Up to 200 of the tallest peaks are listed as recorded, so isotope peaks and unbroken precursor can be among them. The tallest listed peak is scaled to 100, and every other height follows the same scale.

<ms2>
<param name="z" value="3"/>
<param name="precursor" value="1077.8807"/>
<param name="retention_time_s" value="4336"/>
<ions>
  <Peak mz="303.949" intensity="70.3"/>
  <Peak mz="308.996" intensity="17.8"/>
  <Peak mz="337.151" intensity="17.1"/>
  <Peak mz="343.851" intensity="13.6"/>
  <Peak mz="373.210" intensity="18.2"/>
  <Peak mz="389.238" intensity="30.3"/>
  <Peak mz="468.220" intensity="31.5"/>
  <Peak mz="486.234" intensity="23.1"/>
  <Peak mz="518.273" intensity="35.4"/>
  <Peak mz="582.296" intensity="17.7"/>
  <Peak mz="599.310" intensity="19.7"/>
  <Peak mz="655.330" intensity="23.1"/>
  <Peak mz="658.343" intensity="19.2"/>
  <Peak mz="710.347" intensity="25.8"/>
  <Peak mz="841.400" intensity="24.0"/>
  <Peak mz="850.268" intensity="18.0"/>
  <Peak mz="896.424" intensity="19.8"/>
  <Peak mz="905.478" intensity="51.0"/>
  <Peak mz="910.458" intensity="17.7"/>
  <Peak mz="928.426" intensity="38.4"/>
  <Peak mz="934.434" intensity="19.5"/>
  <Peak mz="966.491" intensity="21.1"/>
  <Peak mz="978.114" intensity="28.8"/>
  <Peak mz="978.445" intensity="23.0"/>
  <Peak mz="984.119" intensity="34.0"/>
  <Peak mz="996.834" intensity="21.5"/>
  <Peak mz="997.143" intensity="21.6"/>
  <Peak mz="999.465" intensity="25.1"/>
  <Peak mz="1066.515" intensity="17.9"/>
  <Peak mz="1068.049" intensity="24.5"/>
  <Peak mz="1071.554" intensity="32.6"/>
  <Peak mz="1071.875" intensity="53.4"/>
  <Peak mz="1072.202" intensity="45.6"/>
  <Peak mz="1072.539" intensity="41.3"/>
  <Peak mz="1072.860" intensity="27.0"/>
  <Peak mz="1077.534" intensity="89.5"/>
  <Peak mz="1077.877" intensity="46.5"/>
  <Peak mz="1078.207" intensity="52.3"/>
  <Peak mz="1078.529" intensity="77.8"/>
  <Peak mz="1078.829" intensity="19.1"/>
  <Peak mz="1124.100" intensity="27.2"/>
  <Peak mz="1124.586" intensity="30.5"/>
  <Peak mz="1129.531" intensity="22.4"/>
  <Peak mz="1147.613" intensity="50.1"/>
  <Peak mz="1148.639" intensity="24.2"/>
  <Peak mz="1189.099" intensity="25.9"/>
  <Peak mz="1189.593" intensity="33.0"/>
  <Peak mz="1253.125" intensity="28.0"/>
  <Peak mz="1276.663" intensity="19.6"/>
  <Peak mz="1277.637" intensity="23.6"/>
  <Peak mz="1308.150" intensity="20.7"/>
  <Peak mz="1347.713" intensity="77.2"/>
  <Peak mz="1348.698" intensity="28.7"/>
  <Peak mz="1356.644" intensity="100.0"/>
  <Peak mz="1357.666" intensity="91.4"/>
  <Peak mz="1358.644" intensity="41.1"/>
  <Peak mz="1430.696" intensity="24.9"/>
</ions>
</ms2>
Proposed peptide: ENKNLQQEISDLTEQ(+0.98)IAEGGKHIHELEK
Confidence in the match: fairly high, 85%
Not ruled out: another sequence or form (very low, 15%)
Chemical formula: C137H223N39O51
Calculated mass: 3230.6055 Da
Precursor mass error: +4.6 ppm
Explained intensity: 50%
Bonds covered: 15 of 27
Measured neutral mass: 3230.620 Da
Interpreted peaks:
1357.666  b24++
1347.713  y12
1071.875  precursor-H2O+++
1078.207  precursor+++ isotope
905.478  y7
1147.613  y10
1077.877  precursor+++
1072.202  precursor-H2O+++ isotope
1072.539  precursor-H2O+++ 2nd isotope
518.273  y4
1189.593  y21++ isotope
468.220  b4-H2O
1124.586  y20++
389.238  y3
1253.125  y22++
1189.099  y21++
710.347  b6-NH3
1430.696  y25++
1068.049  y19++
486.234  b4
655.330  y5
1308.150  y23-H2O++
599.310  b5
1276.663  y11
934.434  b16-NH3++
582.296  b5-NH3
910.458  y16++

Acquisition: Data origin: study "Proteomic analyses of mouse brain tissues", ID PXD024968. The biological material was derived from Mus musculus. Proteolytic enzyme: trypsin. The instrument in this experiment was Q Exactive HF; ions were fragmented by HCD.